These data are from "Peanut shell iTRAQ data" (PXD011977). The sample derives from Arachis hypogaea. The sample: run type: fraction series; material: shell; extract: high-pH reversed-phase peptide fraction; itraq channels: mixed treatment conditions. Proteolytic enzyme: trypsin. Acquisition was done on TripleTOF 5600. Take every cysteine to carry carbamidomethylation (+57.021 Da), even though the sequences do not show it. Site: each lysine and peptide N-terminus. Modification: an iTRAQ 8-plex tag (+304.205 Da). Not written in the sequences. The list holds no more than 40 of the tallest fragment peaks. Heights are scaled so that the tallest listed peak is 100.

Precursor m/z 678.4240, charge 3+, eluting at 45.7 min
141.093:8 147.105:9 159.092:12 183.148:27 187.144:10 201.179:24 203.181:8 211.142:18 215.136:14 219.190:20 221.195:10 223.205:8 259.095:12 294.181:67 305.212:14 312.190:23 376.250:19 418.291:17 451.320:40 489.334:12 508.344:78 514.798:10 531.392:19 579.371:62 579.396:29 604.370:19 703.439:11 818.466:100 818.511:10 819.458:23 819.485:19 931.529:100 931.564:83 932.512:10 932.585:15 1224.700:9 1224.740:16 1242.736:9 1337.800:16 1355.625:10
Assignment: ALDVDIPITLVAGK, secure, 99%
Mods: only the fixed ones
Chemical formula: C79[13C]14H161N21[15N]2O26
Calculated monoisotopic mass: 2032.2394 Da
Precursor mass error: +5.3 ppm
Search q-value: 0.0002
Taxon: Arachis hypogaea
Order taken from the database: P7-T9, L10-V11
Fragment assignments:
141.093 8 none
147.105 9 none
159.092 12 none
183.148 27 none
187.144 10 none
201.179 24 none
203.181 8 none
211.142 18 none
215.136 14 none
219.190 20 none
221.195 10 none
223.205 8 none
259.095 12 none
294.181 67 none
305.212 14 tag ion
312.190 23 none
376.250 19 b1
418.291 17 none
451.320 40 y1
489.334 12 b2
508.344 78 y2
514.798 10 none
531.392 19 none
579.371 62 y3
579.396 29 none
604.370 19 b3
703.439 11 b4
818.466 100 b5
818.511 10 none
819.458 23 none
819.485 19 none
931.529 100 b6
931.564 83 none
932.512 10 none
932.585 15 none
1224.700 9 b9-H2O
1224.740 16 none
1242.736 9 b9
1337.800 16 b10-H2O
1355.625 10 none